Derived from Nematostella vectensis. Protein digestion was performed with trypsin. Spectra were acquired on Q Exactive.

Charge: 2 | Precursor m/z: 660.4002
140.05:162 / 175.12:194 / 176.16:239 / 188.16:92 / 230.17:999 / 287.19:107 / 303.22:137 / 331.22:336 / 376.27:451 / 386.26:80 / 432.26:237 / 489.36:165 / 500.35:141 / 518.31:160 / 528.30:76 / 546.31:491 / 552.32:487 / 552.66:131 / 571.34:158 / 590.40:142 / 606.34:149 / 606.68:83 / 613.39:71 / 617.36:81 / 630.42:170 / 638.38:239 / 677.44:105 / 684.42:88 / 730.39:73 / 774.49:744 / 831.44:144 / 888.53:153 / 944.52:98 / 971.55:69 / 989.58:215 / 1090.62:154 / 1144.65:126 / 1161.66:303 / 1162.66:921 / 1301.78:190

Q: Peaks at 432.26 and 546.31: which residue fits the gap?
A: The difference is 114.05, which corresponds to asparagine (N), residue mass 114.04.

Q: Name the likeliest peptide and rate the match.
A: [TMT6plex]-TTNPSTLK[TMT6plex]
Est. probability: 0.99

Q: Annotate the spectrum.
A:
ion	m/z
cleaved tag	230.17
a1	303.22
b1	331.22
y1	376.27
b2	432.26
y2	489.36
a3	518.31
b3-H2O	528.30
b3	546.31
y3	590.40
y4	677.44
b5	730.39
y5	774.49
b6	831.44
y6	888.53
b7	944.52
y7	989.58

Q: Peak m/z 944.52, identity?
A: Ion: b7. m/z: 944.52. Corresponds to the first 7 residues (TTNPSTL), charge 1+.

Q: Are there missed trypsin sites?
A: No missed sites.

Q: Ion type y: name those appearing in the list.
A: y1, y2, y3, y4, y5, y6 and y7.

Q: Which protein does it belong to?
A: Uncharacterized protein (NEMVEDRAFT_v1g244314, A7SCK3), residues 188 to 195.